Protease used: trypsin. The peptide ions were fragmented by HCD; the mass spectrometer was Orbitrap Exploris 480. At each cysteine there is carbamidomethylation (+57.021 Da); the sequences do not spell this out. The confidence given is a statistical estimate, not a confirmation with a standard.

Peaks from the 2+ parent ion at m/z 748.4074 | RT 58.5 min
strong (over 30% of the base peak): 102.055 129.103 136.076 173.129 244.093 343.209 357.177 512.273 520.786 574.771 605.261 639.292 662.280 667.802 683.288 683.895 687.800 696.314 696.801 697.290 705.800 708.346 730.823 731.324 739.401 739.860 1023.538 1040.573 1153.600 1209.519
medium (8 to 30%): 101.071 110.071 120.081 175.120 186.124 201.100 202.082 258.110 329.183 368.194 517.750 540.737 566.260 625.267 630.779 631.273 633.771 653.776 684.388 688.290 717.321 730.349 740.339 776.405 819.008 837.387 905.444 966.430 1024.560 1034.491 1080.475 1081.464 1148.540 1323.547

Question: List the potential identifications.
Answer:
* EAGVVPPARFEAPR [high]

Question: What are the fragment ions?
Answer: 739.401 [prec-H2O(2+)], 1023.538 [y9-NH3], 343.209 [y3], 1153.600 [b11], 683.895 [y13(2+)], 102.055 [a1], 520.786 [y9(2+)], 512.273 [y9-NH3(2+)], 357.177 [b4], 1040.573 [y9], 175.120 [y1], 1024.560 [b10], 120.081 [imm(F)], 329.183 [a4], 258.110 [b3]

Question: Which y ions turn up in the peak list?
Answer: y1, y3, y9 and y13.